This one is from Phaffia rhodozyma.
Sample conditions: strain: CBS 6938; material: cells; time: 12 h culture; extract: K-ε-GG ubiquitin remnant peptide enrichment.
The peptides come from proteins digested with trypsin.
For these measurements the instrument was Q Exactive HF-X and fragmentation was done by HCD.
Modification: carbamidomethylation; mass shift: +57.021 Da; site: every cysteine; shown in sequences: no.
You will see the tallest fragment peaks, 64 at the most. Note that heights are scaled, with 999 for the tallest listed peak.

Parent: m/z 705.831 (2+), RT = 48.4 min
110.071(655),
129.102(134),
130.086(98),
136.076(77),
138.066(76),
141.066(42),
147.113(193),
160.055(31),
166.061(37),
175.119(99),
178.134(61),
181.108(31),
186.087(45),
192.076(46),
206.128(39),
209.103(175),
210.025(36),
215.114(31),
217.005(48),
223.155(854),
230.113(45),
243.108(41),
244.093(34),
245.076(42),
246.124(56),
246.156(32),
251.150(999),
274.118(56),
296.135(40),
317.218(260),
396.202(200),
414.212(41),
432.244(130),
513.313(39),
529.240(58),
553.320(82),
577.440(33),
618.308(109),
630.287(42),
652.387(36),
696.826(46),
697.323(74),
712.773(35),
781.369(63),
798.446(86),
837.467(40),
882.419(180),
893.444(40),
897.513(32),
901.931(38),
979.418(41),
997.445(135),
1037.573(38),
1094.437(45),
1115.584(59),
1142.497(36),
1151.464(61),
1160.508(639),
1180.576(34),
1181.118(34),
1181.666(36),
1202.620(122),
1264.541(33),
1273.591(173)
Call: HLYDTYGEDGLK, almost certain
Mods: none
Explained intensity: 74%
Bonds covered: 10 of 11
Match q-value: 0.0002
From protein: Molecular chaperone (DnaJ superfamily) (A0A0F7SNK9)
Labelled peaks:
y1 147.113
y3 317.218
y4 432.244
y6 618.308
y7 781.369
y8 882.419
y9 997.445
y10 1160.508
y11 1273.591
b2 251.150
b3 414.212
b4 529.240
b5 630.287
b8 979.418
b9 1094.437
b10 1151.464
b11 1264.541
y1-H2O 129.102
y1-NH3 130.086
y10-H2O 1142.497
b3-H2O 396.202
a2 223.155
parent-H2O^2 696.826
parent-NH3^2 697.323
internal ED 245.076
Imm-H 110.071
Imm-Y 136.076